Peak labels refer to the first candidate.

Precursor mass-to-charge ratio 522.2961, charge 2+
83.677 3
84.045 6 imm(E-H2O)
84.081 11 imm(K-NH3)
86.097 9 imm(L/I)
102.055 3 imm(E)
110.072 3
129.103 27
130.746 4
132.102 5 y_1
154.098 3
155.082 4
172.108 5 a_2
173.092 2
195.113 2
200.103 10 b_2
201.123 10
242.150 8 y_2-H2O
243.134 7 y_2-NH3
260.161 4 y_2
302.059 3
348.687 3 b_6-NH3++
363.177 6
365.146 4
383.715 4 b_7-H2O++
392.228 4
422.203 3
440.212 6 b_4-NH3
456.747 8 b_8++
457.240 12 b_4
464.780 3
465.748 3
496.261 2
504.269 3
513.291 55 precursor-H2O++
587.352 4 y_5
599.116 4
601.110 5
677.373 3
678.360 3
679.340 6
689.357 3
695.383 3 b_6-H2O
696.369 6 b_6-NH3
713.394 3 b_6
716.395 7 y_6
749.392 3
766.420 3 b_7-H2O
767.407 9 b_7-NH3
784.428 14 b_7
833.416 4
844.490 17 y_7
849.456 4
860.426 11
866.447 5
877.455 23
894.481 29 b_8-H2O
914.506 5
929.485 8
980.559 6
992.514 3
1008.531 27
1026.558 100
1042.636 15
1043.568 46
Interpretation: QAKEKQAQL
Confidence in the match: secure
Alternatives: none
Modified residues: none
Molecular formula: C44H78N14O15
Share of listed intensity explained: 40%
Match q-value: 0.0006
Protein match: Nuclear mitotic apparatus protein 1 (NUMA1, Q14980)
Stretches of unproven order: Q1-A2, K5-Q6

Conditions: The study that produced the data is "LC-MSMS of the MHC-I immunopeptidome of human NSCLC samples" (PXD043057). In terms of species, the sample is from Homo sapiens. Conditions of this sample: material: lung tumor tissue; clinical group: non-small cell lung carcinoma; extract: MHC class I immunoprecipitation (W6/32), eluted peptides. Keep in mind that nobody digested this sample with a protease before measuring it. MS used: orbitrap.